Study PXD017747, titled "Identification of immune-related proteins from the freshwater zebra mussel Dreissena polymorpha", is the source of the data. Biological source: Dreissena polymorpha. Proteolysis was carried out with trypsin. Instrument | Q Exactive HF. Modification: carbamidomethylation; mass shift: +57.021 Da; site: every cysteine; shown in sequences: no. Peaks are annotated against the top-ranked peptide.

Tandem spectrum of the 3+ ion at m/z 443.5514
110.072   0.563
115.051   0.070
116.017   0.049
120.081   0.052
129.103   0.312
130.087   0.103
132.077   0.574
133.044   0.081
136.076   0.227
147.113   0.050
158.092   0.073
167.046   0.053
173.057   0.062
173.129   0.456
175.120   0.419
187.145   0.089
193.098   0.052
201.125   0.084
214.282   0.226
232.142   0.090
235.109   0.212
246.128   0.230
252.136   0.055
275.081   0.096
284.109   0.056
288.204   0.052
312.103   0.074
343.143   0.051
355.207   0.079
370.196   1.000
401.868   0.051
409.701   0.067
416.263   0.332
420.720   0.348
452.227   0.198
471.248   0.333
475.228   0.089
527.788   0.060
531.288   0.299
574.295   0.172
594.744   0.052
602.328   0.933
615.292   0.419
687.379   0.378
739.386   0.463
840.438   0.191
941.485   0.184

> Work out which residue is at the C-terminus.
Residue: arginine (R).

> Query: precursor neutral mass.
1327.632 Da. Working: subtract the proton mass 1.00728 from the m/z, then multiply by 3.

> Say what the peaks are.
110.072,immonium H
133.044,immonium C(cam)
158.092,y1-NH3+
175.120,y1+
275.081,b2+
288.204,y2+
370.196,y6++
416.263,y3+
420.720,y7++
471.248,y8++
527.788,y9++
531.288,y4+
602.328,y5+
739.386,y6+
840.438,y7+
941.485,y8+

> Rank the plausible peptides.
NCITTHADQLR
Est. probability: 99%